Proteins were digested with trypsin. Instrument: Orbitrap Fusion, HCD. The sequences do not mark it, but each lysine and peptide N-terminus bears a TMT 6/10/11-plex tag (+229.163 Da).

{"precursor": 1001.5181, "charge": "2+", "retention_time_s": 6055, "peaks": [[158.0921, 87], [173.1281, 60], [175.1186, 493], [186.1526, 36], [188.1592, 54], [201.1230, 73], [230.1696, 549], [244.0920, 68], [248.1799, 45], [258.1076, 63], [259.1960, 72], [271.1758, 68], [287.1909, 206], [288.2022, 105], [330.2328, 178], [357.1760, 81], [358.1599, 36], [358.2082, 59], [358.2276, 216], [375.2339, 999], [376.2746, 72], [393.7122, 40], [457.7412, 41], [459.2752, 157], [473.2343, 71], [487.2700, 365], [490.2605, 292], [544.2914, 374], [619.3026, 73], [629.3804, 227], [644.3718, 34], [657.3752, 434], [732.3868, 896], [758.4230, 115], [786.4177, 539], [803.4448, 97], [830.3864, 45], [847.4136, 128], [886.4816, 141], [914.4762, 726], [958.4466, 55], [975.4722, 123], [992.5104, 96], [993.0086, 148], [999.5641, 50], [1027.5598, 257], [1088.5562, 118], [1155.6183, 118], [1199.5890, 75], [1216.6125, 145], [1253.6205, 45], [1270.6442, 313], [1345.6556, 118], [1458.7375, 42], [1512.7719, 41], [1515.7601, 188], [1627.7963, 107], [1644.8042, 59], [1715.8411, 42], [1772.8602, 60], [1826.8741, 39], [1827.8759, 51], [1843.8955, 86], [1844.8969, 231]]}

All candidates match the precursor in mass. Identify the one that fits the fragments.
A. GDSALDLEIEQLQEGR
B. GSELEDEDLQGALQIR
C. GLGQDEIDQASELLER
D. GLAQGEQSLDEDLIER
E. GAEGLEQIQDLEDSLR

E, i.e. GAEGLEQIQDLEDSLR.

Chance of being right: 0.99
Peak assignments: 158.09 -> y1-NH3 | 173.13 -> internal-SL-CO | 175.12 -> y1 | 201.12 -> internal-SL | 230.17 -> whole tag | 244.09 -> internal-QD | 258.11 -> internal-EQ | 259.20 -> a1 | 271.18 -> y2-NH3 | 287.19 -> b1 | 288.20 -> y2 | 330.23 -> a2 | 357.18 -> internal-IQD | 358.16 -> internal-DLE | 358.21 -> y3-NH3 | 358.23 -> b2 | 375.23 -> y3 | 459.28 -> a3 | 473.23 -> y4-NH3 | 487.27 -> b3 | 490.26 -> y4 | 544.29 -> b4 | 619.30 -> y5 | 629.38 -> a5 | 657.38 -> b5 | 732.39 -> y6 | 758.42 -> a6 | 786.42 -> b6 | 830.39 -> y7-NH3 | 847.41 -> y7 | 886.48 -> a7 | 914.48 -> b7 | 958.45 -> y8-NH3 | 975.47 -> y8 | 992.51 -> p-H2O(2+) | 993.01 -> p-NH3(2+) | 999.56 -> a8 | 1027.56 -> b8 | 1088.56 -> y9 | 1155.62 -> b9 | 1199.59 -> y10-NH3 | 1216.61 -> y10 | 1253.62 -> b10-NH3 | 1270.64 -> b10 | 1345.66 -> y11 | 1458.74 -> y12 | 1512.77 -> b12 | 1515.76 -> y13 | 1627.80 -> b13 | 1644.80 -> y14 | 1715.84 -> y15